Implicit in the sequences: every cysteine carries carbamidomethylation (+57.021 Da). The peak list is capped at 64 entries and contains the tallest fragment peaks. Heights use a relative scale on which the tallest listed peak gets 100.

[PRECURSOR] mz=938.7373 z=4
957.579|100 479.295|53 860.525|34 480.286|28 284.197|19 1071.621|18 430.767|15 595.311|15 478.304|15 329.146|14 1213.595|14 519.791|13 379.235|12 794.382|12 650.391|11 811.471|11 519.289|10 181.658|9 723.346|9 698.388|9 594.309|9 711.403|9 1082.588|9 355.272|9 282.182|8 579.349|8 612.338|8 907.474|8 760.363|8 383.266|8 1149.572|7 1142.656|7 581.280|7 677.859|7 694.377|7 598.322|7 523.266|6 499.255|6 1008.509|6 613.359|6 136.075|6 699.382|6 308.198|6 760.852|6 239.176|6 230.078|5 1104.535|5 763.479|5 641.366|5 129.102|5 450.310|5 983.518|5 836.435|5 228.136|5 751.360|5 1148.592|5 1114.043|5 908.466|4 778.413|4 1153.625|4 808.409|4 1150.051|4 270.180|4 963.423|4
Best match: IGLVNDVYDDADQTLAAAHATAAEIAANPPLAVYGIK (very likely, 90%)
Calculated mass: 3750.9105 Da | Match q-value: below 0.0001 | Organism: Mycobacterium tuberculosis
Marked peaks: 957.579: y9 | 479.295: y9++ | 860.525: y8 | 480.286: y4 | 284.197: b3 | 1071.621: y10 | 430.767: y8++ | 595.311: b6-NH3 | 478.304: internal-PPLAV | 329.146: internal-VND | 1213.595: b24++ | 379.235: internal-PPLA | 650.391: y6 | 711.403: b7 | 355.272: a4 | 282.182: internal-PLA | 579.349: y5 | 612.338: b6 | 383.266: b4 | 1142.656: y11 | 694.377: b7-NH3 | 136.075: imm Y | 308.198: internal-PPL | 230.078: internal-ND | 1104.535: b10 | 763.479: y7 | 641.366: internal-PPLAVY | 129.102: y1-H2O | 270.180: internal-GLV

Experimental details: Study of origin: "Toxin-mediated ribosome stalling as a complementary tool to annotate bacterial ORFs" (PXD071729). The biological material was derived from Mycobacterium tuberculosis H37Rv. Proteins were cut into peptides with trypsin. These spectra were measured on Orbitrap Eclipse.